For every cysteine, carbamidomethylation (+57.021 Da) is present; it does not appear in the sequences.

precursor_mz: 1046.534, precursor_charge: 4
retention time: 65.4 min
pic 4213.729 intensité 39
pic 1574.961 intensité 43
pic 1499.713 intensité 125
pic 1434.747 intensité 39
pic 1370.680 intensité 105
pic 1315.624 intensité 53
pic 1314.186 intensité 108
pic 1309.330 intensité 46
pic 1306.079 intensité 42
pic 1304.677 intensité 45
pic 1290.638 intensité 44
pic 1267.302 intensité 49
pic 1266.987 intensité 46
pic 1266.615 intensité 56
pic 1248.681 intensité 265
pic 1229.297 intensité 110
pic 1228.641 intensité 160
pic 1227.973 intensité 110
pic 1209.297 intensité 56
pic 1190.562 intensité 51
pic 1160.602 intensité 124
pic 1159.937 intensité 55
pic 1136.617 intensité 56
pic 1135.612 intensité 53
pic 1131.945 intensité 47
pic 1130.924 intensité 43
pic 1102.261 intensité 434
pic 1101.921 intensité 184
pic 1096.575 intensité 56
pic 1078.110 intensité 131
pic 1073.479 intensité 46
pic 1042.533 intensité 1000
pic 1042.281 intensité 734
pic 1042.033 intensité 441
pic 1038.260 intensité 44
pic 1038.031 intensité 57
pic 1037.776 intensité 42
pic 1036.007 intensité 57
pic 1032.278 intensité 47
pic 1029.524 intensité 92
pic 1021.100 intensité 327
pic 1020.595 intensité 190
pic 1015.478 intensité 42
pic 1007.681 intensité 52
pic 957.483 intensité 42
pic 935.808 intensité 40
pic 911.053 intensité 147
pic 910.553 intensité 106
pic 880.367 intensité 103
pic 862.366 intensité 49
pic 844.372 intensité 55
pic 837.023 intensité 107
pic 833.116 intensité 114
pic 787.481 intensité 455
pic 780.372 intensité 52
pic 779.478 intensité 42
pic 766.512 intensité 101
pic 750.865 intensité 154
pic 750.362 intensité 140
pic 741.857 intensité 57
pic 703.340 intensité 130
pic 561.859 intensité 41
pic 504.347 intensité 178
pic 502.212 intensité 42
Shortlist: {"EKEN[Deamidated]GFSSPPQIKDEPEDDGYFVPPKEDIKPLKRPR": "highly likely, 90%"}
Modifications: deamidation on N4
Molecular formula: C187H288N48O61
Explained intensity: 70%
Bond coverage: 17 of 35
Protein match: DNA topoisomerase 1 (TOP1, P11387)
Protein's organism: Homo sapiens
Observed mass: 4182.107 Da
Matched peaks: 1042.533 precursor-NH3^4 iso1; 1042.281 precursor-NH3^4; 787.481 y13^2; 1042.033 precursor-H2O^4; 1102.261 y28^3 iso1; 1021.100 y17^2 iso1; 1248.681 y21^2; 1020.595 y17^2; 1101.921 y28^3; 504.347 y8^2; 911.053 y15^2 iso1; 1078.110 y18^2; 1227.973 y32^3; 837.023 y14^2; 910.553 y15^2; 1370.680 y23^2; 880.367 b8; 766.512 y6; 1159.937 y30^3; 1315.624 b12; 1135.612 y19^2; 1007.681 y8; 862.366 b8-H2O; 1309.330 y34^3; 1304.677 y22-NH3^2; 1130.924 y29^3; 502.212 b4; 561.859 y9^2; 1434.747 y24^2

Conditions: Taxonomy: Homo sapiens. The sample: treatment: SP1 motif DNA; method: label-free; reduction/alkylation: DTT and iodoacetamide. The protease here was trypsin. The data were collected using HCD fragmentation.